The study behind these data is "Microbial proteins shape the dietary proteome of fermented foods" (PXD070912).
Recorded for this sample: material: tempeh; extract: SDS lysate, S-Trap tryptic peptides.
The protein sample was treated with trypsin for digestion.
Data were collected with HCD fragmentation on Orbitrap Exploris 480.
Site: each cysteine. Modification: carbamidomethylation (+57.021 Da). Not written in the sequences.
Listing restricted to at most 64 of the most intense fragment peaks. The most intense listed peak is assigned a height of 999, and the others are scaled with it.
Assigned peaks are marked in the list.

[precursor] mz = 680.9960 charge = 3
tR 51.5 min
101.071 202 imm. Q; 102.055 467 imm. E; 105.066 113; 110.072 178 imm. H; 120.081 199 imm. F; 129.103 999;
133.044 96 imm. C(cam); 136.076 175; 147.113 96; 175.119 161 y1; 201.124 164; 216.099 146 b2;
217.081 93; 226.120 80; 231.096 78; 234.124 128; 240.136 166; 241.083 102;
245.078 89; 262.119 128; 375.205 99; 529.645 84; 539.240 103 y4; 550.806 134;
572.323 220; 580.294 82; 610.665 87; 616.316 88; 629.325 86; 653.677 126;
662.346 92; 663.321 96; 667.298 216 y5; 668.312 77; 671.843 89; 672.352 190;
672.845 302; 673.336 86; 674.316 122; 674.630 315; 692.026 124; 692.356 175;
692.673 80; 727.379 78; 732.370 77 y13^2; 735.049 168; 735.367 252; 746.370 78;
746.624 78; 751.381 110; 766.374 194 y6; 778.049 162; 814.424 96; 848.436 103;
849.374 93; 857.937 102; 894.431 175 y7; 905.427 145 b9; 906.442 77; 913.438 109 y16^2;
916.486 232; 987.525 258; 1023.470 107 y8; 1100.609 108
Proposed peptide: SQPQHGQAALEQVQCFGR (99%)
Modifications: only the fixed ones
Calculated mass: 2039.9596 Da
Explained intensity: 26%
Backbone bonds with an ion: 9 of 17
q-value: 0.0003
Specificity: one end was not made by the enzyme